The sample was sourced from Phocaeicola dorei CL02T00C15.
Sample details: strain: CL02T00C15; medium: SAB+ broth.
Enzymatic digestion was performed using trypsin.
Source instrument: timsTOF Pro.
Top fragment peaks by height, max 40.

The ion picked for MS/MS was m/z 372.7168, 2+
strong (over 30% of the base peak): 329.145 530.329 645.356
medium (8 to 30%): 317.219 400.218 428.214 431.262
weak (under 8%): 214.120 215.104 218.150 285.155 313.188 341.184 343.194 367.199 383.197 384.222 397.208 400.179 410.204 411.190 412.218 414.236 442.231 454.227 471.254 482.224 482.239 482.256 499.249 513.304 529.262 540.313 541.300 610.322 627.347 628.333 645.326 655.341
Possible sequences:
- VDVNVAK, 0.99
Mods: none
Molecular formula: C32H57N9O11
Monoisotopic mass: 743.4178 Da
Mass error: +1.7 ppm
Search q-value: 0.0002
Neutral mass: 743.419 Da
Order not fixed by the main ion series: A6-K7
Ion assignments: y_2 = 218.15 | y_3 = 317.22 | y_4 = 431.26 | y_5 = 530.33 | y_6 = 645.36 | b_2 = 215.10 | b_4 = 428.21 | y_4-NH3 = 414.24 | y_5-NH3 = 513.30 | y_6-H2O = 627.35 | y_6-NH3 = 628.33 | b_4-H2O = 410.20 | b_4-NH3 = 411.19 | a_4 = 400.22 | internal VN = 214.12 | internal NVA = 285.16 | internal VNV = 313.19 | internal DVN = 329.15 | internal VNVA = 384.22